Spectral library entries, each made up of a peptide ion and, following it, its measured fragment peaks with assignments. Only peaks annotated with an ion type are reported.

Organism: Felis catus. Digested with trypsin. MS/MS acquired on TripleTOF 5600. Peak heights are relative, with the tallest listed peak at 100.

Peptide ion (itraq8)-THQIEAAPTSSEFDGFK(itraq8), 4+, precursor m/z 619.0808
110.072 | 16 = imm(H)
406.258 | 25 = b1
451.319 | 100 = y1
543.317 | 49 = b2
598.391 | 18 = y2
655.418 | 30 = y3
671.375 | 40 = b3
770.438 | 16 = y4
784.464 | 25 = b4
913.502 | 57 = b5
984.541 | 27 = b6
1055.583 | 78 = b7
Est. probability: 90%

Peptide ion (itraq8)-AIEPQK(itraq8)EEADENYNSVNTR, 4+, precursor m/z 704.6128
136.074 | 42 = imm(Y)
158.090 | 26 = y1-NH3
175.121 | 26 = y1
259.144 | 14 = y2-NH3
337.166 | 11 = y6-NH3(2+)
348.255 | 11 = a1
355.160 | 16 = int(EPQ)
359.119 | 14 = int(DEN)
373.184 | 24 = y3-NH3
390.204 | 18 = y3
461.334 | 26 = a2
489.285 | 24 = y4
489.328 | 79 = b2
576.309 | 34 = y5
590.385 | 16 = a3
618.376 | 100 = b3
673.313 | 11 = y6-NH3
690.340 | 52 = y6
767.447 | 8 = b8(2+)
787.461 | 9 = int(EPQK(itraq8))
843.471 | 8 = b5
916.484 | 16 = b11-NH3(2+)
1079.488 | 21 = y9-NH3
1282.561 | 15 = y11
Est. probability: 99%

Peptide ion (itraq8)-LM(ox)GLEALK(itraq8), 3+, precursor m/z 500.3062
305.210 | 35 = intact tag
418.288 | 66 = b1
451.312 | 100 = y1
564.410 | 12 = y2
565.322 | 11 = b2
622.351 | 19 = b3
635.441 | 15 = y3
735.421 | 15 = b4
764.469 | 11 = y4
864.468 | 14 = b5
Est. probability: 99%

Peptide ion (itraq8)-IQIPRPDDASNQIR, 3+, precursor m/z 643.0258
158.093 | 18 = y1-NH3
175.117 | 74 = y1
390.297 | 16 = a1
418.291 | 63 = b1
530.305 | 13 = y4
546.357 | 82 = b2
617.342 | 14 = y5
620.348 | 20 = b8(2+)
659.427 | 19 = b3
688.367 | 100 = y6
803.409 | 53 = y7
811.922 | 32 = b12-NH3(2+)
918.433 | 17 = y8
1015.472 | 43 = y9
1251.625 | 35 = y11-NH3
1268.645 | 32 = y11
1310.720 | 14 = b9
1492.753 | 18 = y13-NH3
1509.754 | 24 = y13
Est. probability: 99%

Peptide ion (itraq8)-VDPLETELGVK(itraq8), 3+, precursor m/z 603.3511
102.056 | 3 = imm(E)
211.141 | 3 = int(PL)
305.208 | 10 = intact tag
376.281 | 3 = a1
404.280 | 24 = b1
451.315 | 45 = y1
519.305 | 100 = b2
550.383 | 10 = y2
607.403 | 19 = y3
616.363 | 6 = b3
720.476 | 4 = y4
729.445 | 17 = b4
858.474 | 15 = b5
941.520 | 9 = b6-H2O
1088.570 | 7 = b7
Est. probability: 99%